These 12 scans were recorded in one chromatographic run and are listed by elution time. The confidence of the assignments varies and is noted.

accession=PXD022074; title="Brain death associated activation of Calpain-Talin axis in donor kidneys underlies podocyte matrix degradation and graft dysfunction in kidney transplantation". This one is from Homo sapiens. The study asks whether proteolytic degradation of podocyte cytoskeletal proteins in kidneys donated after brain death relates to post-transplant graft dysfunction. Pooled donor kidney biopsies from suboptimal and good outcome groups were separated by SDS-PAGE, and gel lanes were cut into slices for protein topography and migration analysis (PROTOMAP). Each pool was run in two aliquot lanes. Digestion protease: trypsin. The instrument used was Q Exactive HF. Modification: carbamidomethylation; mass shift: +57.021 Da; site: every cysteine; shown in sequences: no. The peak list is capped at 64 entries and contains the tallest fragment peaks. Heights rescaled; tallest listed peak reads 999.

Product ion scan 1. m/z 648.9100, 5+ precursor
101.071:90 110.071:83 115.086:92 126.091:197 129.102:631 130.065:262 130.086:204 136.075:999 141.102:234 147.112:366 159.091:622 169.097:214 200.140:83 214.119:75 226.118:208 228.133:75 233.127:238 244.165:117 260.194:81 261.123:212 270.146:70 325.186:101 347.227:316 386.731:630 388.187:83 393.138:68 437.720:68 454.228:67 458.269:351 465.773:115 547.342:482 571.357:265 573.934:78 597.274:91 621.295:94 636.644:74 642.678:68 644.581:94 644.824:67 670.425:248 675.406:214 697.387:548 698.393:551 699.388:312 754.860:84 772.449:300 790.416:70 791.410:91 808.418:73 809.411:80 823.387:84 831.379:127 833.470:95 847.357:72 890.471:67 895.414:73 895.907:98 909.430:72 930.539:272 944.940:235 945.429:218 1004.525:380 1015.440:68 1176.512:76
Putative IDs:
1. APYYNYKDPAGHFHQVWYDN[Deamidated]PQSISLK via the M+1 peak (tentative)
2. APYYNYKDPAGHFHQVWYDNPQSISLK via the M+2 peak (doubtful)
3. APYYNYKDPAGHFHQ[Deamidated]VWYDNPQSISLK via the M+1 peak (doubtful)
Protein match: Di-N-acetylchitobiase (CTBS, Q01459)
Annotated peaks (best match): Y immonium = 136.08; y1-H2O = 129.10; y7++ = 386.73; W immonium = 159.09; y5 = 547.34; y1 = 147.11; y3 = 347.23; y7 = 772.45; internal PY-CO = 233.13; b16++ = 944.94; a2 = 141.10; y6 = 675.41; b2 = 169.10; internal PY = 261.12; internal PQ = 226.12; y1-NH3 = 130.09; b14++ = 831.38; b15+++ = 597.27; Q immonium = 101.07; H immonium = 110.07; internal QV-CO = 200.14; y2 = 260.19; internal QV = 228.13; b15++ = 895.41; b8 = 1015.44

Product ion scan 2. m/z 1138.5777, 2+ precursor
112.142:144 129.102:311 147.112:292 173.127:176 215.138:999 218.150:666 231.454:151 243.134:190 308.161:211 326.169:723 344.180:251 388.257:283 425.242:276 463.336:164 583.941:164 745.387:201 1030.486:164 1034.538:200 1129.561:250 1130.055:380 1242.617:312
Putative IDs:
1. [Acetyl]-SITVTQDEGIRPSTTMEGLAK (doubtful)
Annotated peaks: a2 = 215.14; b3-H2O = 326.17; y2 = 218.15; parent-NH3++ = 1130.06; b11 = 1242.62; y1-H2O = 129.10; y1 = 147.11; y4 = 388.26; b4-H2O = 425.24; b3 = 344.18; parent-H2O++ = 1129.56; y14++ = 745.39; y10 = 1034.54; b2 = 243.13

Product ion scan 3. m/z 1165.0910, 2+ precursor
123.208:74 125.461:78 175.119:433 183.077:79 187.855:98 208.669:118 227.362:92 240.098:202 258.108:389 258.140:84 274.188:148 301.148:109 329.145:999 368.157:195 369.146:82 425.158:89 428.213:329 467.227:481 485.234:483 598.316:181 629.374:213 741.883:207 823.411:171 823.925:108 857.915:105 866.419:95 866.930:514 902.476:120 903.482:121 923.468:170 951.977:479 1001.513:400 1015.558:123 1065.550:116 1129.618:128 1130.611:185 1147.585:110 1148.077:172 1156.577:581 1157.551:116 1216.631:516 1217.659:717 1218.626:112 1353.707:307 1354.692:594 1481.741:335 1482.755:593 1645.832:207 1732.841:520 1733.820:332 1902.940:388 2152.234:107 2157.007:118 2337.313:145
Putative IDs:
1. [Acetyl]-ASGAVGLSYGAHSNLCINQLVR (fairly confident)
Modified residues: acetylation on the N-terminus
Molecular formula: C99H161N31O32S
Matched intensity: 51%
Bonds covered: 14 of 21
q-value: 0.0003
Protein match: Isovaleryl-CoA dehydrogenase, mitochondrial (IVD, P26440)
Annotated peaks: b4 = 329.15; y13 M+1 = 1482.76; parent-NH3++ = 1156.58; y10 = 1216.63; b6 = 485.23; b6-H2O = 467.23; y1 = 175.12; b3 = 258.11; y13 = 1481.74; b5 = 428.21; y11 = 1353.71; y5 = 629.37; b3-H2O = 240.10; b7 = 598.32; y2 = 274.19; y9 = 1129.62; y8 = 1015.56; y7 M+1 = 903.48; y7 = 902.48; a4 = 301.15; y15-NH3++ = 857.92; y15++ = 866.42; b2-H2O = 183.08

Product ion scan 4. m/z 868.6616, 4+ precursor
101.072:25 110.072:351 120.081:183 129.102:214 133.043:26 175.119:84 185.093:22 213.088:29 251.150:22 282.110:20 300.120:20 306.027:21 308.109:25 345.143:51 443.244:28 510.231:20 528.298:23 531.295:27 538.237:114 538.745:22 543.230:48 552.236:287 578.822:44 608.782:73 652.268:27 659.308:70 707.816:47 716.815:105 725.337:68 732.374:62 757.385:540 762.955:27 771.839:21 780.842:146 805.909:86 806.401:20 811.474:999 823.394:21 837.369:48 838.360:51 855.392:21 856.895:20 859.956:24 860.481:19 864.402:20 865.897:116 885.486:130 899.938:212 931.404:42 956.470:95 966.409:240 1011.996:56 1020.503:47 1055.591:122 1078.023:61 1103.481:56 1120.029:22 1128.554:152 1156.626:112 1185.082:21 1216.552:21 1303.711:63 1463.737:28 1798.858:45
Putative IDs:
1. [Delta:H(2)C(2)]-EGSTHNWQHITDQIGMFCFTGLKPEQVER (fairly confident)
Modified residues: an acetaldehyde adduct on the N-terminus
Matched intensity: 72%
Bonds covered: 21 of 28
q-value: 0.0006
Protein match: Aspartate aminotransferase, mitochondrial (GOT2, P00505)
Annotated peaks: y6 = 757.39; H immonium = 110.07; b9++ = 552.24; b8 = 966.41; y15++ = 899.94; F immonium = 120.08; y19++ = 1128.55; b13++ = 780.84; y7 = 885.49; y9 = 1055.59; b15++ = 865.90; y10 = 1156.63; b12++ = 716.82; y16++ = 956.47; y13++ = 805.91; y1 = 175.12; b10++ = 608.78; b11++ = 659.31; y11 = 1303.71; y12++ = 732.37; y18++ = 1078.02; y17-NH3++ = 1012.00; b9 = 1103.48; b7 = 838.36; internal TDQ = 345.14; b9-H2O++ = 543.23; y17++ = 1020.50; b12-H2O++ = 707.82; y15 = 1798.86; y10++ = 578.82; b16++ = 931.40; b2 = 213.09; y12 = 1463.74; y7++ = 443.24; y4 = 531.30; b6 = 652.27; C(cam) immonium = 133.04; internal FC = 308.11; Q immonium = 101.07; y9++ = 528.30; y19-NH3++ = 1120.03; internal HI = 251.15; a2 = 185.09; b13-H2O++ = 771.84; y20++ = 1185.08; b10 = 1216.55; b15-H2O++ = 856.90; parent-NH3++++ = 864.40; b3 = 300.12; b3-H2O = 282.11

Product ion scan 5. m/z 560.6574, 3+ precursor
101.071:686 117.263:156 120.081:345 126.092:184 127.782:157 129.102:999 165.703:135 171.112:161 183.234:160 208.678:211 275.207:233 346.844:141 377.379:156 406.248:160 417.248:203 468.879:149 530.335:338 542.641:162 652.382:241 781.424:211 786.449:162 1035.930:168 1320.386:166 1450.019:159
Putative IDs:
1. [Acetyl]-KVFLQQLEVFMKK (fairly confident)
Modified residues: acetylation on the N-terminus
Molecular formula: C80H130N18O19S
Matched intensity: 64%
Bonds covered: 8 of 12
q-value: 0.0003
Protein match: Betaine--homocysteine S-methyltransferase 1 (BHMT, Q93088)
Annotated peaks: y1-H2O = 129.10; Q immonium = 101.07; F immonium = 120.08; b4 = 530.34; y5 = 652.38; y2 = 275.21; y6 = 781.42; b3 = 417.25; b6 = 786.45; b1 = 171.11; y3 = 406.25

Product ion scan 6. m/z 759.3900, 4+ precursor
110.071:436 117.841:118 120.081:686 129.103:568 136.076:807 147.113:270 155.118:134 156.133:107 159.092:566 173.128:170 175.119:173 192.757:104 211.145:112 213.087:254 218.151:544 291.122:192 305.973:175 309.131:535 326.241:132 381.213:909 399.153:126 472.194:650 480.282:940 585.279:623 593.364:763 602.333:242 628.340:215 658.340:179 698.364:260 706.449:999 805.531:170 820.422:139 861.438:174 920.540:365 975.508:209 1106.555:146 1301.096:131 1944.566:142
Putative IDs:
1. GNHYILNGNKFWITN[Deamidated]GPDADVLIVYAK via the M+1 peak (tentative)
2. GNHYILN[Deamidated]GNKFWITNGPDADVLIVYAK via the M+1 peak (doubtful)
3. GNHYILNGN[Deamidated]KFWITNGPDADVLIVYAK via the M+1 peak (doubtful)
Protein match: Isovaleryl-CoA dehydrogenase, mitochondrial (IVD, P26440)
Annotated peaks (best match): y6 = 706.45; y4 = 480.28; y3 = 381.21; Y immonium = 136.08; y5 = 593.36; F immonium = 120.08; b4 = 472.19; b5 = 585.28; y1-H2O = 129.10; W immonium = 159.09; y2 = 218.15; b3 = 309.13; H immonium = 110.07; y8 = 920.54; y1 = 147.11; b6 = 698.36; internal PD = 213.09; y11++ = 602.33; b3-H2O = 291.12; internal VLI = 326.24; internal PDAD = 399.15

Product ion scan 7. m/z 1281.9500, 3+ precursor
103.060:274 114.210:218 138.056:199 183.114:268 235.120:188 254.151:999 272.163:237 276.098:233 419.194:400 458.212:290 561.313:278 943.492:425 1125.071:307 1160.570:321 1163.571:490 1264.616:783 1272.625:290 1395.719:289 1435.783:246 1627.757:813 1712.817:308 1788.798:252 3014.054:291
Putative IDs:
1. LSAM[Oxidation]GLGYEDIDEIAPHIIYCSITGYGQTGPISQR via the M+2 peak (tentative)
Annotated peaks: b3-H2O = 254.15; y12 = 1264.62; y11 = 1163.57; y9 = 943.49; b4 = 419.19; b5-H2O = 458.21; y23-NH3++ = 1272.63; b2-H2O = 183.11; b3 = 272.16; internal AM[Oxidation]G = 276.10; internal PH = 235.12

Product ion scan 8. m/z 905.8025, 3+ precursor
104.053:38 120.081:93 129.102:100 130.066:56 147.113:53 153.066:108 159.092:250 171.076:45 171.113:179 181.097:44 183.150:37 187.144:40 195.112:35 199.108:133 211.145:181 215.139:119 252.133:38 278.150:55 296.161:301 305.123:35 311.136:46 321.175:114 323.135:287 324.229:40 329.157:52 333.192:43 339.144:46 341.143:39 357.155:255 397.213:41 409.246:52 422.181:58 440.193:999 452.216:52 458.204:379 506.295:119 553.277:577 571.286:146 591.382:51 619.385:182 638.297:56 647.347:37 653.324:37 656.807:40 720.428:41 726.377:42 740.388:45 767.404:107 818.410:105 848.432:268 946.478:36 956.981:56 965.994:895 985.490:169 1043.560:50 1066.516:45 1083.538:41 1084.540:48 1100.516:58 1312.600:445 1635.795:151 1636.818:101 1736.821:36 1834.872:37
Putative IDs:
1. [Acetyl]-AGWTIITPPTPIIPDDHPLWMSSK (fairly confident)
Modified residues: acetylation on the N-terminus
Molecular formula: C127H191N29O35S
Matched intensity: 82%
Bonds covered: 14 of 23
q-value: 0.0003
Protein match: Glycine amidinotransferase, mitochondrial (GATM, P50440)
Annotated peaks: b4-H2O = 440.19; y17++ = 965.99; b5-H2O = 553.28; y11 = 1312.60; b4 = 458.20; internal TPP = 296.16; y7 = 848.43; b3 = 357.16; W immonium = 159.09; internal PI = 211.15; internal TP-CO = 171.11; y8 = 985.49; y14 = 1635.80; b5 = 571.29; internal TP = 199.11; internal TI = 215.14; internal PPTPI = 506.30; y3 = 321.18; b2-H2O = 153.07; b7-H2O = 767.40; y14++ = 818.41; y1-H2O = 129.10; y9 = 1100.52; y17-H2O++ = 956.98; y5 = 638.30; internal TPP-H2O = 278.15; y1 = 147.11; y4 = 452.22; a3 = 329.16; internal ITPP = 409.25; y5-NH3++ = 311.14; b3-H2O = 339.14; b2 = 171.08; internal TP-H2O = 181.10; internal TI-CO = 187.14; y11++ = 656.81; internal PII = 324.23; M immonium = 104.05; internal PI-CO = 183.15; internal PP = 195.11

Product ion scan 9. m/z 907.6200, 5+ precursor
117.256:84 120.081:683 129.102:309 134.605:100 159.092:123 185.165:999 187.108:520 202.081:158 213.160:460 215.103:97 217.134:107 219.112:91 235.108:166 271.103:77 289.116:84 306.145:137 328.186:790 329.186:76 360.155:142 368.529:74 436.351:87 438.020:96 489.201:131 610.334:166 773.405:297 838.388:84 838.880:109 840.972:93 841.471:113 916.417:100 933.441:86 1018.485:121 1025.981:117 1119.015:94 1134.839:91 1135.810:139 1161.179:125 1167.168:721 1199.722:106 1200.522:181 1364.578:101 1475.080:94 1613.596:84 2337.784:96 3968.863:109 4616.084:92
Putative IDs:
1. VLDVSNSFAVPFDEDDKDDSVWFLDHDYLENMYGMFKK via the M+3 peak (leaning)
2. VLDVSN[Deamidated]SFAVPFDEDDKDDSVWFLDHDYLENMYGMFKK via the M+2 peak (doubtful)
Protein match: 26S proteasome non-ATPase regulatory subunit 7 (PSMD7, P51665)
Annotated peaks (best match): a2 = 185.17; b3 = 328.19; y28+++ = 1167.17; F immonium = 120.08; internal VS = 187.11; b2 = 213.16; y1-H2O = 129.10; y6 = 773.41; y5 = 610.33; internal SF = 235.11; internal SN = 202.08; internal PFD = 360.16; internal SFA = 306.15; internal PFDE = 489.20; W immonium = 159.09; y8 = 1018.49; y16++ = 1025.98; internal DV = 215.10; y17++ = 1119.02; internal FA = 219.11; y27+++ = 1134.84; internal SNS = 289.12; y13++ = 838.39; internal SNS-H2O = 271.10

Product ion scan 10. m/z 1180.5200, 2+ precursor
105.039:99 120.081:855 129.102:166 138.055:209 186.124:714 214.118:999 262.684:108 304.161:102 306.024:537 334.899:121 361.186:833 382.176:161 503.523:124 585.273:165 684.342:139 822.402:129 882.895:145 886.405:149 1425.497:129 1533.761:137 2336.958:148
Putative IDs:
1. NVFFSPMSMSCALAMVYM[Oxidation]GAK via the M+2 peak (fairly confident)
Modified residues: oxidation on M18
Molecular formula: C103H160N24O29S5
Matched intensity: 68%
Bonds covered: 5 of 20
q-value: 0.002
Protein match: Serpin B6 (SERPINB6, P35237)
Annotated peaks: b2 = 214.12; F immonium = 120.08; b3 = 361.19; a2 = 186.12; y1-H2O = 129.10; y5 = 585.27; internal FFS = 382.18; y8 = 886.41; y6 = 684.34

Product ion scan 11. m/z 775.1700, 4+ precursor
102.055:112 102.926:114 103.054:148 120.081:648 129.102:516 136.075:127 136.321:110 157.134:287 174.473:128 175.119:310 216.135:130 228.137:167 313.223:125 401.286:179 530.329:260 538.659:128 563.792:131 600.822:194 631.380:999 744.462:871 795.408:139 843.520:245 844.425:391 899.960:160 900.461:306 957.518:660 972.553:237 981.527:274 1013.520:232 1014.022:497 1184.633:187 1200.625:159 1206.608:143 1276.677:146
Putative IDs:
1. ALTDKVTDLLGGLFSKTEM[Oxidation]SEVLTEILR via the M+2 peak (fairly confident)
Modified residues: oxidation on M19
Molecular formula: C136H231N33O46S
Matched intensity: 75%
Bonds covered: 13 of 27
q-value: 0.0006
Protein match: Mitochondrial import inner membrane translocase subunit TIM44 (TIMM44, O43615)
Annotated peaks: y5 = 631.38; y6 = 744.46; b9 = 957.52; F immonium = 120.08; y18++ M+1 = 1014.02; b8 = 844.43; y1 = 175.12; y15++ M+1 = 900.46; a2 = 157.13; y18-CH4SO++ = 981.53; y4 = 530.33; y7 = 843.52; y8 = 972.55; y18++ = 1013.52; b12 = 1184.63; y3 = 401.29; y15++ = 899.96; y10 = 1206.61; internal SK = 216.14; E immonium = 102.06

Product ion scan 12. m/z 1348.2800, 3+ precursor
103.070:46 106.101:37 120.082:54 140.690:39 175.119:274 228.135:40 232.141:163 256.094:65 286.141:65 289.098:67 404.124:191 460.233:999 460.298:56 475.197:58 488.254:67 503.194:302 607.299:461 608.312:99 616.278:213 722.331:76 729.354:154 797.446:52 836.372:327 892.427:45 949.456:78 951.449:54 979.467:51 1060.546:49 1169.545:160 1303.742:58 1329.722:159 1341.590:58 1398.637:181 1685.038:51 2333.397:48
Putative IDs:
1. DCAGVILYSAECATQVALDGIQCFGGN[Deamidated]GYINDFPMGR via the M+2 peak (fairly confident)
Modified residues: deamidation on N27
Molecular formula: C173H262N46O58S4
Matched intensity: 78%
Bonds covered: 15 of 36
Protein match: Isovaleryl-CoA dehydrogenase, mitochondrial (IVD, P26440)
Annotated peaks: y4 = 460.23; y5 = 607.30; y7 = 836.37; b5 = 503.19; y1 = 175.12; b6 = 616.28; b4 = 404.12; y2 = 232.14; y10 = 1169.55; b7 = 729.35; y8 = 949.46; y6 = 722.33; internal QC = 289.10; internal LDG = 286.14; a5 = 475.20; y12 = 1341.59; F immonium = 120.08; b9 = 979.47; b8 = 892.43; internal QV = 228.14